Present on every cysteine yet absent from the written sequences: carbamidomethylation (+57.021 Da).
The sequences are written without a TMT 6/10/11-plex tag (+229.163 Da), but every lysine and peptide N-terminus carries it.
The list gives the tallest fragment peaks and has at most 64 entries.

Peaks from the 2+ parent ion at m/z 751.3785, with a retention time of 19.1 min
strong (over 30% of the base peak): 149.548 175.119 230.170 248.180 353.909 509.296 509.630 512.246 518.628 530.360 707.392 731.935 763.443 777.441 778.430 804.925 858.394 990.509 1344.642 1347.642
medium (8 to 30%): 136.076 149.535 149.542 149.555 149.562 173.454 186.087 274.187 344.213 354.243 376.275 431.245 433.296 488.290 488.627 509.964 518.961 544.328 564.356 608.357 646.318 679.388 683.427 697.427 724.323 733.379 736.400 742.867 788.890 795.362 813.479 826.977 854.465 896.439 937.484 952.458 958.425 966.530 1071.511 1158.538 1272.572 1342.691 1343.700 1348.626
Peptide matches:
1. NSLYAPDYSSR 0.99
Modifications: only the fixed ones; Elemental formula: C63[13C]4H101N16[15N]O22; Calculated mass: 1500.7412 Da; Cleavages seen: 7 of 10; Protein's organism: Homo sapiens
Identified fragments:
136.076 imm. Y
175.119 y1
230.170 tag ion
344.213 b1
431.245 b2
512.246 y4
544.328 b3
707.392 b4
724.323 y6
742.867 parent-NH3(2+)
778.430 b5
795.362 y7
958.425 y8
990.509 b7
1071.511 y9
1158.538 y10

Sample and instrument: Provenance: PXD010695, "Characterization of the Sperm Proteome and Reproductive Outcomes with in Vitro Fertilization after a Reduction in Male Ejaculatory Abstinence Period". The sample derives from Homo sapiens. The sample: material: sperm from semen; clinical group: normal. For digestion, trypsin was used. Tandem mass spectra were obtained on Orbitrap Fusion by means of HCD fragmentation.